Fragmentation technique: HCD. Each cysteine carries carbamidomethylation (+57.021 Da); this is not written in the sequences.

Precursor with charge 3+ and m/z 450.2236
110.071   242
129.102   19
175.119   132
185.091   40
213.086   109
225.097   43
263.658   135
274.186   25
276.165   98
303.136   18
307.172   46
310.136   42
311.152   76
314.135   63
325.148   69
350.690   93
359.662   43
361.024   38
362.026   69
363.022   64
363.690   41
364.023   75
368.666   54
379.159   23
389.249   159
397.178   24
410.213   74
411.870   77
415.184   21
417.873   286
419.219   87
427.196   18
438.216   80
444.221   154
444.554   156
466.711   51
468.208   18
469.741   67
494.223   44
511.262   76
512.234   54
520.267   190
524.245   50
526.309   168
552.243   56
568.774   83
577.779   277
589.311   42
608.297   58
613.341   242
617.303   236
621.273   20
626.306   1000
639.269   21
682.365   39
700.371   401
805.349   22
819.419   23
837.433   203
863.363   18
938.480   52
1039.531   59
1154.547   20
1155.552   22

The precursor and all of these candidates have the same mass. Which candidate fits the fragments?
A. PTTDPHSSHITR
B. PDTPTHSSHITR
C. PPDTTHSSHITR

Answer: C

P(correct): 99%
Peaks accounted for:
110.071 → immonium H
175.119 → y1
185.091 → int PD-CO
213.086 → int PD
225.097 → int HS
263.658 → y4 2+
276.165 → y2
307.172 → y5 2+
310.136 → b3
314.135 → int PDT
325.148 → b6 2+
350.690 → y6 2+
359.662 → b7-H2O 2+
368.666 → b7 2+
389.249 → y3
410.213 → y7-H2O 2+
415.184 → int PDTT
417.873 → y11 3+
419.219 → y7 2+
427.196 → int TTHS
444.221 → precursor-H2O 3+
444.554 → precursor-NH3 3+
469.741 → y8 2+
494.223 → b5-H2O
511.262 → y9-H2O 2+
512.234 → b5
520.267 → y9 2+
526.309 → y4
552.243 → int PDTTH
568.774 → y10-H2O 2+
577.779 → y10 2+
613.341 → y5
617.303 → y11-H2O 2+
626.306 → y11 2+
639.269 → int PDTTHS
682.365 → y6-H2O
700.371 → y6
805.349 → b8-H2O
819.419 → y7-H2O
837.433 → y7
938.480 → y8
1039.531 → y9
1154.547 → y10
1155.552 → y10 isotope